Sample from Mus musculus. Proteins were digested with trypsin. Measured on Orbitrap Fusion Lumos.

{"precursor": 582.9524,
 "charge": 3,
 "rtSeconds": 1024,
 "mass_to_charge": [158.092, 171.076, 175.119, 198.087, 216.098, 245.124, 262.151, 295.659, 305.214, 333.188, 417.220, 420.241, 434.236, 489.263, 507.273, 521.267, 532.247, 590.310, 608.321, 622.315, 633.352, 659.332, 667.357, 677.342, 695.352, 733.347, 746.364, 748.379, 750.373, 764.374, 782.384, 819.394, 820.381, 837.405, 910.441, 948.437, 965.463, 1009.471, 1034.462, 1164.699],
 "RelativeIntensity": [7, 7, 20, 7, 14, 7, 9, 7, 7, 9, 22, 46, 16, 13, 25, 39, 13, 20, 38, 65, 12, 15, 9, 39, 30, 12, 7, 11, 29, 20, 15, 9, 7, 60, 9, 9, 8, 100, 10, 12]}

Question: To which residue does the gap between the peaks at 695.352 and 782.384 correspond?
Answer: The step is 87.032; serine (S) has residue mass 87.032 and matches it.

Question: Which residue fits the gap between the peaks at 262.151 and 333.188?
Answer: Gap of 71.037 observed, consistent with residue mass 71.037 for alanine (A).

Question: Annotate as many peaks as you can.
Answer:
- 175.119: y1 +R
- 262.151: y2 +S
- 333.188: y3 +A
- 434.236: y4 +T
- 521.267: y5 +S
- 622.315: y6 +T
- 750.373: y7 +Q
- 837.405: y8 +S
- 965.463: y9 +Q
- 420.241: b1 +[TMTpro]-N[Deamidated]
- 507.273: b2 +S
- 608.321: b3 +T
- 695.352: b4 +S
- 782.384: b5 +S
- 910.441: b6 +Q
- 158.092: y1-NH3
- 245.124: y2-NH3
- 733.347: y7-NH3
- 819.394: y8-H2O
- 820.381: y8-NH3
- 948.437: y9-NH3
- 489.263: b2-H2O
- 590.310: b3-H2O
- 677.342: b4-H2O
- 764.374: b5-H2O
- 667.357: a4
- 198.087: internal SQ-H2O
- 216.098: internal SQ
- 305.214: intact tag

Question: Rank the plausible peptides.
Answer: [TMTpro]-N[Deamidated]STSSQSQTSTASR - near certain, 99%

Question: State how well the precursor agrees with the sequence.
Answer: The calculated m/z comes out at 582.9524, for an error of +0.1 ppm.

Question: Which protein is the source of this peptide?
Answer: Pre-mRNA 3'-end-processing factor FIP1 (Fip1l1, Q9D824), residues 249 to 262.